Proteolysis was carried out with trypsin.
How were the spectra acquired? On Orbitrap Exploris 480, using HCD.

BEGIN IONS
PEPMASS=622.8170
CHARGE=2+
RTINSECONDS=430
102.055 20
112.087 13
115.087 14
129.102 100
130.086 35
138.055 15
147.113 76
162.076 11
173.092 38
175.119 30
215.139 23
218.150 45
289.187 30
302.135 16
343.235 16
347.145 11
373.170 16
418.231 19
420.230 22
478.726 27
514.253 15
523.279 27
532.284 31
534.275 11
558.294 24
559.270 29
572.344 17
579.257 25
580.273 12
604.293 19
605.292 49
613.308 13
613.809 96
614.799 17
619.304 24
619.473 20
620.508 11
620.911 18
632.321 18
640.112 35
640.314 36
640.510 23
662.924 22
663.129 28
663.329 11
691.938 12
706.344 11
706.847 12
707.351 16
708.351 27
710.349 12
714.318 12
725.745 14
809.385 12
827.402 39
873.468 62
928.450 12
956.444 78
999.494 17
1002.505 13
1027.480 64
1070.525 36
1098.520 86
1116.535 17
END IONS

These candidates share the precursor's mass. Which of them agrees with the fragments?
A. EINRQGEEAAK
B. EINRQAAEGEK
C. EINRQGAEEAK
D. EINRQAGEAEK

A, which is EINRQGEEAAK.

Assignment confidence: 99%
Marked peaks:
mz,ion
102.055,a1
112.087,immonium R-NH3
129.102,y1-H2O
130.086,y1-NH3
147.113,y1
215.139,a2
218.150,y2
289.187,y3
418.231,y4
478.726,b8^2
558.294,y10^2
604.293,y6
613.809,precursor-H2O^2
809.385,b7-H2O
827.402,b7
928.450,a8
956.444,b8
1002.505,y9
1027.480,b9
1070.525,a10
1098.520,b10